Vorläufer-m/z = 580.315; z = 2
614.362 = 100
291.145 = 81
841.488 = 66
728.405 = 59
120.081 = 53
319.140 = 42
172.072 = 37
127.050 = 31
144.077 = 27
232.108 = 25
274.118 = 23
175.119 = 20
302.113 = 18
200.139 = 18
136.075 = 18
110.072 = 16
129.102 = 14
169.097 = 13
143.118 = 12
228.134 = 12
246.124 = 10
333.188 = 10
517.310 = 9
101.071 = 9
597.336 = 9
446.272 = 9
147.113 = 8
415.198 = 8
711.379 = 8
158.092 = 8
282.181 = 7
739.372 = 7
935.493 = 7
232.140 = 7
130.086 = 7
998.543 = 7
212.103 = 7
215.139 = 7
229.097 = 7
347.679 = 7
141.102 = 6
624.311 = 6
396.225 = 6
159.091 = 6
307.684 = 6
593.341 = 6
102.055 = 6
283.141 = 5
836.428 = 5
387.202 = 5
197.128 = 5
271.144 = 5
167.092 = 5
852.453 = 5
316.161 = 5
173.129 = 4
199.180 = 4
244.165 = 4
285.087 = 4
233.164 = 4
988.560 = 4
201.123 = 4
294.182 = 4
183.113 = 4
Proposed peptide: (cam)-NFLNPALTGR (very likely)
Share of listed intensity explained: 70%; Bond coverage: 9 of 9; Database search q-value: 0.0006; Measured neutral mass: 1158.615 Da; Order not fixed by the main ion series: none
Assigned peaks:
m/z 614.362: y6
m/z 291.145: a2
m/z 841.488: y8
m/z 728.405: y7
m/z 120.081: imm(F)
m/z 319.140: b2
m/z 172.072: b1
m/z 144.077: a1
m/z 175.119: y1
m/z 302.113: b2-NH3
m/z 200.139: LN-CO internal
m/z 169.097: PA internal
m/z 228.134: LN internal
m/z 333.188: y3
m/z 517.310: y5
m/z 597.336: y6-NH3
m/z 446.272: y4
m/z 415.198: b3-NH3
m/z 711.379: y7-NH3
m/z 158.092: y1-NH3
m/z 282.181: PAL internal
m/z 232.140: y2
m/z 212.103: NP internal
m/z 215.139: LT internal
m/z 141.102: PA-CO internal
m/z 396.225: LNPA internal
m/z 307.684: y6²⁺
m/z 283.141: NPA internal
m/z 197.128: LT-H2O internal
m/z 316.161: y3-NH3
m/z 988.560: y9

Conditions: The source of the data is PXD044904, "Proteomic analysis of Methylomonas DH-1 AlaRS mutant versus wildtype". The origin of the sample is Methylomonas sp. Cell lysate proteins (100 µg) in TEAB reduced with DTT, alkylated with IAA, trypsin-digested, desalted on Oasis HLB; nanoLC on PepMap C18 50 cm, 130 min gradient; Q Exactive Plus positive mode, data-dependent top 12. Peptides were produced with trypsin as the protease. Data were collected with HCD fragmentation on Q Exactive Plus.